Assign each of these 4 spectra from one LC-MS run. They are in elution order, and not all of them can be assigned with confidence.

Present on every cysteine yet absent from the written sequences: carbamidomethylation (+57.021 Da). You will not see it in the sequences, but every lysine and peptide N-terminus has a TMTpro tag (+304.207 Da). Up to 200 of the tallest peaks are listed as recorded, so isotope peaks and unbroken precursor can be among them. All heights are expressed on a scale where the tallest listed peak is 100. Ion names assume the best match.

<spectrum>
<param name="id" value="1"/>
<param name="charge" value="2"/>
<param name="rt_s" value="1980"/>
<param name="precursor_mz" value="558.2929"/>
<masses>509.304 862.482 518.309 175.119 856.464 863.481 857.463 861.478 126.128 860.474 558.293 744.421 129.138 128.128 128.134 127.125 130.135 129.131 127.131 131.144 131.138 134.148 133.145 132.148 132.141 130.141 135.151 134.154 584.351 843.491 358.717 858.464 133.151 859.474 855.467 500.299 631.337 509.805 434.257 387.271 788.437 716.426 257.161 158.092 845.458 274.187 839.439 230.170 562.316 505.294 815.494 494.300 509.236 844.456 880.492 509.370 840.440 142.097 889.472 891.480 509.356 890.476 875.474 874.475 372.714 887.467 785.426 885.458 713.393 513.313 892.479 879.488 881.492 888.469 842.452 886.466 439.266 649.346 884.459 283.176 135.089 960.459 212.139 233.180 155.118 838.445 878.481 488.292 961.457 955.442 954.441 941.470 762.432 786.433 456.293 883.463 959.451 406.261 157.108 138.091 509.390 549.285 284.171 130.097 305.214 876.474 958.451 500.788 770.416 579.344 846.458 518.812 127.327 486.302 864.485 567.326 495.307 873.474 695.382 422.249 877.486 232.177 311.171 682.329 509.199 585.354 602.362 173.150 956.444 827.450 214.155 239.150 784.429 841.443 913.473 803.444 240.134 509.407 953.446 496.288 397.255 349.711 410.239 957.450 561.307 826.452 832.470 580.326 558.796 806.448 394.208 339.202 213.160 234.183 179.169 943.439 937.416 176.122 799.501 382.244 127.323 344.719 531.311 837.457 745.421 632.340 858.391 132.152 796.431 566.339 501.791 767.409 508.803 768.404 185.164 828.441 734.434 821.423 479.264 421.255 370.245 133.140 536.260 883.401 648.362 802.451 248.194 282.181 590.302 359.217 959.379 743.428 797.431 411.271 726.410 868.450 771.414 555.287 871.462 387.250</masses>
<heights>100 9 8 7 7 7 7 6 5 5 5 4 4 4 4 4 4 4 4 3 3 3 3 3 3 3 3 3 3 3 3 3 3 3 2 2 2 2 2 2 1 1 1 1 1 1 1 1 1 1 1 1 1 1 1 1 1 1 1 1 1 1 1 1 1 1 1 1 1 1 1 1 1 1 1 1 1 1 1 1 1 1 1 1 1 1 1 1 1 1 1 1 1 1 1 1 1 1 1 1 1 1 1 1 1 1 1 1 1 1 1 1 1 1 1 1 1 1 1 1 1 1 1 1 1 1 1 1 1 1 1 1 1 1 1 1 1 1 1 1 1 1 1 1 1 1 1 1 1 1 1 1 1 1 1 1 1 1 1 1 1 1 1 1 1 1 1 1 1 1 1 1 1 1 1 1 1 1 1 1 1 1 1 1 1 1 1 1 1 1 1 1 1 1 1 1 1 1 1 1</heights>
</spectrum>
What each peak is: 175.119 y1+ +R; 274.187 y2+ +V; 387.271 y3+ +I; 682.329 y6+ +AGS(ph); 434.257 b1+ +E; 505.294 b2+ +A; 562.316 b3+ +G; 941.470 b6+ +S(ph)IV; 157.108 y1-H2O+; 158.092 y1-NH3+; 257.161 y2-NH3+; 370.245 y3-NH3+; 456.293 y4-H3PO4+; 536.260 y4-H2O+; 513.313 y5-H3PO4+; 584.351 y6-H3PO4+; 631.337 b4-H3PO4+; 744.421 b5-H3PO4+; 843.491 b6-H3PO4+; 406.261 a1+; 913.473 a6+; 509.304 precursor-H3PO4++; 549.285 precursor-H2O++; 558.293 precursor++; 185.164 int IV-CO; 213.160 int IV; 305.214 intact tag; 126.128 tag reporter; 127.125 tag reporter; 127.131 tag reporter; 128.128 tag reporter; 128.134 tag reporter; 129.131 tag reporter; 129.138 tag reporter; 130.135 tag reporter; 130.141 tag reporter; 131.138 tag reporter; 131.144 tag reporter; 132.141 tag reporter; 132.148 tag reporter; 132.152 tag reporter; 133.140 tag reporter; 133.145 tag reporter; 133.151 tag reporter; 134.148 tag reporter; 134.154 tag reporter; 135.151 tag reporter; 176.122 y1+ M+1; 558.796 precursor++ M+1; 585.354 y6-H3PO4+ M+1; 632.340 b4-H3PO4+ M+1; 745.421 b5-H3PO4+ M+1
Ranking:
1) EAGS(ph)IVR	99%
Explained intensity: 67%
Bond coverage: 6 of 6
Order not shown by the fragments: none

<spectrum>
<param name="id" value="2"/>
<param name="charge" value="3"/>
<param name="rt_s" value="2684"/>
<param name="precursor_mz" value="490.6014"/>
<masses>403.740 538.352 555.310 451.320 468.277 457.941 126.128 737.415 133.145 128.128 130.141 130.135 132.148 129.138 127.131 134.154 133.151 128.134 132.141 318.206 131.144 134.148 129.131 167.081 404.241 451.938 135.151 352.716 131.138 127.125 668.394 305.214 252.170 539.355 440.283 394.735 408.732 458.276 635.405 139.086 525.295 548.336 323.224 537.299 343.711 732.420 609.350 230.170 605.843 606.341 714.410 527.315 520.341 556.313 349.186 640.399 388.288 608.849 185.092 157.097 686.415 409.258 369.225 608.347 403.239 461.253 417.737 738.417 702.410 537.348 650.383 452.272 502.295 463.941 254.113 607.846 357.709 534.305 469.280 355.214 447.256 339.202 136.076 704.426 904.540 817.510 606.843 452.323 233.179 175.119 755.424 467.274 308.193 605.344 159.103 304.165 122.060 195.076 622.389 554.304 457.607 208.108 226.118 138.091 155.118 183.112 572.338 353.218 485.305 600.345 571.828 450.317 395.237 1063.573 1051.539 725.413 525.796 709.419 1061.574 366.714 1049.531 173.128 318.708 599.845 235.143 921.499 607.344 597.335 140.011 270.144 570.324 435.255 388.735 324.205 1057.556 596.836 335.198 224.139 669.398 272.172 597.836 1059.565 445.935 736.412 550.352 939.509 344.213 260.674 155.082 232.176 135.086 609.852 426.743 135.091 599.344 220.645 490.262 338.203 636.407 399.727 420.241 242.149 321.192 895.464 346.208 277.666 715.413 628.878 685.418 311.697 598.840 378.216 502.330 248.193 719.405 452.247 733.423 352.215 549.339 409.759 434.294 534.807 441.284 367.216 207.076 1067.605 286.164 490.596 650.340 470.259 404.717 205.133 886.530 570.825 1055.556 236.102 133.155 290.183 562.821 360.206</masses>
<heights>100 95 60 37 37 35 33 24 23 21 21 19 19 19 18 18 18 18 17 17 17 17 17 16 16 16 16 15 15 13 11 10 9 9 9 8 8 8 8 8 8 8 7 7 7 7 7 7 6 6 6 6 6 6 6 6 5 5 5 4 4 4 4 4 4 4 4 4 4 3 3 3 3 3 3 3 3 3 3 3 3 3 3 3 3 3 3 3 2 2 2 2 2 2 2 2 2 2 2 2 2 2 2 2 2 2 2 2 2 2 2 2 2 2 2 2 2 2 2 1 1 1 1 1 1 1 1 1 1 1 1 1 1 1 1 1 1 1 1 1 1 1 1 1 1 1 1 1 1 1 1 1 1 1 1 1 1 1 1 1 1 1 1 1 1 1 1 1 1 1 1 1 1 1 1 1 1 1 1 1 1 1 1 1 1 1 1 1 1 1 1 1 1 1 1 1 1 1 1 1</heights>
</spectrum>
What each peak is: 451.320 y1+ +K; 538.352 y2+ +S; 635.405 y3+ +P; 318.206 y3++; 468.277 b1+ +Y; 555.310 b2+ +S; 668.394 b3+ +L; 434.294 y1-NH3+; 520.341 y2-H2O+; 260.674 y2-H2O++; 704.426 y4-H3PO4+; 352.716 y4-H3PO4++; 817.510 y5-H3PO4+; 409.258 y5-H3PO4++; 904.540 y6-H3PO4+; 537.299 b2-H2O+; 650.383 b3-H2O+; 737.415 b4-H3PO4+; 921.499 b6-H3PO4+; 440.283 a1+; 527.315 a2+; 640.399 a3+; 457.941 precursor-H3PO4+++; 157.097 int PS-CO; 167.081 int PS-H2O; 185.092 int PS; 136.076 imm Y; 305.214 intact tag; 126.128 tag reporter; 127.125 tag reporter; 127.131 tag reporter; 128.128 tag reporter; 128.134 tag reporter; 129.131 tag reporter; 129.138 tag reporter; 130.135 tag reporter; 130.141 tag reporter; 131.138 tag reporter; 131.144 tag reporter; 132.141 tag reporter; 132.148 tag reporter; 133.145 tag reporter; 133.151 tag reporter; 133.155 tag reporter; 134.148 tag reporter; 134.154 tag reporter; 135.151 tag reporter; 318.708 y3++ M+1; 353.218 y4-H3PO4++ M+1; 409.759 y5-H3PO4++ M+1; 441.284 a1+ M+1; 458.276 precursor-H3PO4+++ M+1; 469.280 b1+ M+1; 539.355 y2+ M+1; 556.313 b2+ M+1; 636.407 y3+ M+1; 669.398 b3+ M+1; 738.417 b4-H3PO4+ M+1
Ranking:
1) YSLS(ph)PSK	99%
Explained intensity: 64%
Bond coverage: 6 of 6
Order not shown by the fragments: none

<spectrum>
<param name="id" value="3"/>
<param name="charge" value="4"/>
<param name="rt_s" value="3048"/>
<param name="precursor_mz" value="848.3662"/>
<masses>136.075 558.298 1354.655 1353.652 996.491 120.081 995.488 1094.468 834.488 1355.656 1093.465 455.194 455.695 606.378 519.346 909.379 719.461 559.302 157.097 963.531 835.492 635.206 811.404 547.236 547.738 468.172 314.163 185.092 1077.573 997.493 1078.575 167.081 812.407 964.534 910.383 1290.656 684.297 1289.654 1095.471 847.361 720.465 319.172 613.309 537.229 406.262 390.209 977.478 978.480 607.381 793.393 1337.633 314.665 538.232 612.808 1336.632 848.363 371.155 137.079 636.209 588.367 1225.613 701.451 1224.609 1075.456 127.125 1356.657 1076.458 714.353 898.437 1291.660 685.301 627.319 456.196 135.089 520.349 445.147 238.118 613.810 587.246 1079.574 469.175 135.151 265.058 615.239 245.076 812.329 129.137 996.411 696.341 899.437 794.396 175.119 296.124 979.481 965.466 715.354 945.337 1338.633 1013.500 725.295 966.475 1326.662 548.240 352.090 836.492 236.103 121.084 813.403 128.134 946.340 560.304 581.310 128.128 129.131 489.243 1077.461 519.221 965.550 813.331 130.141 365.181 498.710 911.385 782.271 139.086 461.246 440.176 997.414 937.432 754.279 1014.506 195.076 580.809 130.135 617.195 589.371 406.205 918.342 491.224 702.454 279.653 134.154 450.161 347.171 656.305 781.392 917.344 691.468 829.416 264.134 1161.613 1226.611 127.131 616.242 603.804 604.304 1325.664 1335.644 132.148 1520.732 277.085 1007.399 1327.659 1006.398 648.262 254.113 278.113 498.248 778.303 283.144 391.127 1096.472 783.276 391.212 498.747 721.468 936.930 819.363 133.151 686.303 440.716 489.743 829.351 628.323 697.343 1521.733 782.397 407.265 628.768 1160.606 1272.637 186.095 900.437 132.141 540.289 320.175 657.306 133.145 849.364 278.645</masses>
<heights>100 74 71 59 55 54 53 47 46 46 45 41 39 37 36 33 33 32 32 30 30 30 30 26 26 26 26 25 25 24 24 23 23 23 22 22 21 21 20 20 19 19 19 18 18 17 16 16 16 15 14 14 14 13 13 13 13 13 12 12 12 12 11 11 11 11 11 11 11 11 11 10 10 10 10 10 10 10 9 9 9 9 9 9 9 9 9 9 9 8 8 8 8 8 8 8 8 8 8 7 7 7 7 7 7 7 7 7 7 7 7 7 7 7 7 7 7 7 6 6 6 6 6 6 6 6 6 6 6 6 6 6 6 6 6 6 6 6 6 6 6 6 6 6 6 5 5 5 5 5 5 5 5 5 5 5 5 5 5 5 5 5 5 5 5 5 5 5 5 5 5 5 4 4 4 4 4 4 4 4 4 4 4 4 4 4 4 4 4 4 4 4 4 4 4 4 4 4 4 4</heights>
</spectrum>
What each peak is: 175.119 y1+ +R; 319.172 y3+ +GS; 390.209 y4+ +A; 461.246 y5+ +A; 558.298 y6+ +P; 279.653 y6++; 725.295 y7+ +S(ph); 812.329 y8+ +S; 909.379 y9+ +P; 455.194 y9++; 996.411 y10+ +S; 498.710 y10++; 1093.465 y11+ +P; 547.236 y11++; 628.768 y12++ +Y; 406.262 b1+ +T; 519.346 b2+ +I; 606.378 b3+ +S; 719.461 b4+ +I; 834.488 b5+ +D; 963.531 b6+ +E; 1077.573 b7+ +N; 1224.609 b8+ +M(ox); 1353.652 b9+ +E; 540.289 y6-H2O+; 627.319 y7-H3PO4+; 314.163 y7-H3PO4++; 714.353 y8-H3PO4+; 811.404 y9-H3PO4+; 406.205 y9-H3PO4++; 898.437 y10-H3PO4+; 995.488 y11-H3PO4+; 1075.456 y11-H2O+; 498.248 y11-H3PO4++; 588.367 b3-H2O+; 701.451 b4-H2O+; 1160.606 b8-CH4SO+; 1289.654 b9-CH4SO+; 1335.644 b9-H2O+; 1336.632 b9-NH3+; 691.468 a4+; 1325.664 a9+; 848.363 precursor++++; 157.097 int PS-CO; 167.081 int PS-H2O; 185.092 int PS; 245.076 int DE; 265.058 int PS(ph); 277.085 int M(ox)E; 352.090 int PSS(ph); 371.155 int PTGD; 391.127 int ENM(ox); 635.206 int PS(ph)PTGD; 120.081 imm F; 136.075 imm Y; 127.125 tag reporter; 127.131 tag reporter; 128.128 tag reporter; 128.134 tag reporter; 129.131 tag reporter; 129.137 tag reporter; 130.135 tag reporter; 130.141 tag reporter; 132.141 tag reporter; 132.148 tag reporter; 133.145 tag reporter; 133.151 tag reporter; 134.154 tag reporter; 135.151 tag reporter; 121.084 imm F M+1; 137.079 imm Y M+1; 186.095 int PS M+1; 314.665 y7-H3PO4++ M+1; 320.175 y3+ M+1; 391.212 y4+ M+1; 407.265 b1+ M+1; 455.695 y9++ M+1; 456.196 y9++ M+2; 498.747 y11-H3PO4++ M+1; 520.349 b2+ M+1; 547.738 y11++ M+1; 548.240 y11++ M+2; 559.302 y6+ M+1; 560.304 y6+ M+2; 589.371 b3-H2O+ M+1; 607.381 b3+ M+1; 628.323 y7-H3PO4+ M+1; 636.209 int PS(ph)PTGD M+1; 702.454 b4-H2O+ M+1; 715.354 y8-H3PO4+ M+1; 720.465 b4+ M+1; 721.468 b4+ M+2; 812.407 y9-H3PO4+ M+1; 813.331 y8+ M+1; 835.492 b5+ M+1; 836.492 b5+ M+2; 899.437 y10-H3PO4+ M+1; 900.437 y10-H3PO4+ M+2; 910.383 y9+ M+1; 911.385 y9+ M+2; 964.534 b6+ M+1; 996.491 y11-H3PO4+ M+1; 997.414 y10+ M+1; 997.493 y11-H3PO4+ M+2; 1076.458 y11-H2O+ M+1; 1077.461 y11-H2O+ M+2; 1078.575 b7+ M+1; 1079.574 b7+ M+2; 1094.468 y11+ M+1; 1095.471 y11+ M+2; 1096.472 y11+ M+3; 1161.613 b8-CH4SO+ M+1; 1225.613 b8+ M+1; 1226.611 b8+ M+2; 1290.656 b9-CH4SO+ M+1; 1291.660 b9-CH4SO+ M+2; 1326.662 a9+ M+1; 1327.659 a9+ M+2; 1337.633 b9-NH3+ M+1; 1338.633 b9-NH3+ M+2; 1354.655 b9+ M+1; 1355.656 b9+ M+2; 1356.657 b9+ M+3
Ranking:
1) TISIDENM(ox)EPS(ph)PTGDFYPSPSS(ph)PAAGSR	80%
2) TISIDENM(ox)EPSPT(ph)GDFYPSPSS(ph)PAAGSR	10%
The fragments leave the site open.

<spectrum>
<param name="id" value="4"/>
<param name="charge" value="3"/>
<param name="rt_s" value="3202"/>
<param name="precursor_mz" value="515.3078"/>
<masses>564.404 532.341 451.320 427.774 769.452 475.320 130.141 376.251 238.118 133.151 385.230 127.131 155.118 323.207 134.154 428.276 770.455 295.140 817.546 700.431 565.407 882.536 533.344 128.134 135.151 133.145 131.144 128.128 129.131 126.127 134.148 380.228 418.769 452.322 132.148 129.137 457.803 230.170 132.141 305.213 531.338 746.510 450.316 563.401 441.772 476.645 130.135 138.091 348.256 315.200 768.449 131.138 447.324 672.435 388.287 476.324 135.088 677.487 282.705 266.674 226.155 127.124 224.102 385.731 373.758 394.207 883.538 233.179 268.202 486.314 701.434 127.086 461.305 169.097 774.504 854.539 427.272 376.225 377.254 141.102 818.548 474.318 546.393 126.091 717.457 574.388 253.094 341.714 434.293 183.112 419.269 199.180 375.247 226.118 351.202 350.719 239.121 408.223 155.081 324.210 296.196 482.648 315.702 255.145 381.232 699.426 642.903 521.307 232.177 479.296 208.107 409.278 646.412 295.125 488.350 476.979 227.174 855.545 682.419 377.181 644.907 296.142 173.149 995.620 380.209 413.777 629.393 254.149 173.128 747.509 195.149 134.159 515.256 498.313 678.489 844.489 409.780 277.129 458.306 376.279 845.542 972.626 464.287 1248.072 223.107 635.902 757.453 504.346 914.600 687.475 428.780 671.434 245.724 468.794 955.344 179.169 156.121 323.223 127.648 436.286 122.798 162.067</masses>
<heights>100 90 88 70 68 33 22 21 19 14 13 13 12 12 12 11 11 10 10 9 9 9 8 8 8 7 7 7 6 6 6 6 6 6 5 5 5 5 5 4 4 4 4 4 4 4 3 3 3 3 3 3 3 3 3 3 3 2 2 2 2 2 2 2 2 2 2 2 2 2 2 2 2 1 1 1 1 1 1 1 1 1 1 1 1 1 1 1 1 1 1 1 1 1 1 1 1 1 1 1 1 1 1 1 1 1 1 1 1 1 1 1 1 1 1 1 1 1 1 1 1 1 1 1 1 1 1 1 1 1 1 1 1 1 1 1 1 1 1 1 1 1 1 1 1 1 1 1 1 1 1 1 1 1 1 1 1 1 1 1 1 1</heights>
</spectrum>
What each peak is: 451.320 y1+ +K; 564.404 y2+ +L; 282.705 y2++; 677.487 y3+ +I; 844.489 y4+ +S(ph); 376.251 b1+ +A; 475.320 b2+ +V; 532.341 b3+ +G; 629.393 b4+ +P; 700.431 b5+ +A; 434.293 y1-NH3+; 546.393 y2-H2O+; 746.510 y4-H3PO4+; 373.758 y4-H3PO4++; 817.546 y5-H3PO4+; 409.278 y5-H3PO4++; 914.600 y6-H3PO4+; 457.803 y6-H3PO4++; 486.314 y7-H3PO4++; 682.419 b5-H2O+; 769.452 b6-H3PO4+; 882.536 b7-H3PO4+; 995.620 b8-H3PO4+; 348.256 a1+; 447.324 a2+; 504.346 a3+; 672.435 a5+; 482.648 precursor-H3PO4+++; 127.086 int GP-CO; 141.102 int PA-CO; 155.081 int GP; 169.097 int PA; 199.180 int IL-CO; 226.118 int GPA; 227.174 int IL; 254.149 int VGP; 305.213 intact tag; 126.127 tag reporter; 127.124 tag reporter; 127.131 tag reporter; 128.128 tag reporter; 128.134 tag reporter; 129.131 tag reporter; 129.137 tag reporter; 130.135 tag reporter; 130.141 tag reporter; 131.138 tag reporter; 131.144 tag reporter; 132.141 tag reporter; 132.148 tag reporter; 133.145 tag reporter; 133.151 tag reporter; 134.148 tag reporter; 134.154 tag reporter; 134.159 tag reporter; 135.151 tag reporter; 377.254 b1+ M+1; 409.780 y5-H3PO4++ M+1; 452.322 y1+ M+1; 458.306 y6-H3PO4++ M+1; 476.324 b2+ M+1; 533.344 b3+ M+1; 565.407 y2+ M+1; 678.489 y3+ M+1; 701.434 b5+ M+1; 747.509 y4-H3PO4+ M+1; 770.455 b6-H3PO4+ M+1; 818.548 y5-H3PO4+ M+1; 883.538 b7-H3PO4+ M+1
Ranking:
1) AVGPAS(ph)ILK	99%
Explained intensity: 72%
Bond coverage: 8 of 8
Order not shown by the fragments: none

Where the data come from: This sample is of Homo sapiens origin. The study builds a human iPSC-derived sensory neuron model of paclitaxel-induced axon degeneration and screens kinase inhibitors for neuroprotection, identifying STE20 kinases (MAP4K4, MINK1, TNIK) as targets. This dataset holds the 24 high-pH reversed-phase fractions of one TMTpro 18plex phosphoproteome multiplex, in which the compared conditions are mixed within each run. Conditions of this sample: run type: fraction series; extract: Fe-NTA phosphopeptide enrichment; fraction: 7. Protease for the digest: trypsin. Mass spectrometer Orbitrap Ascend, fragmentation HCD.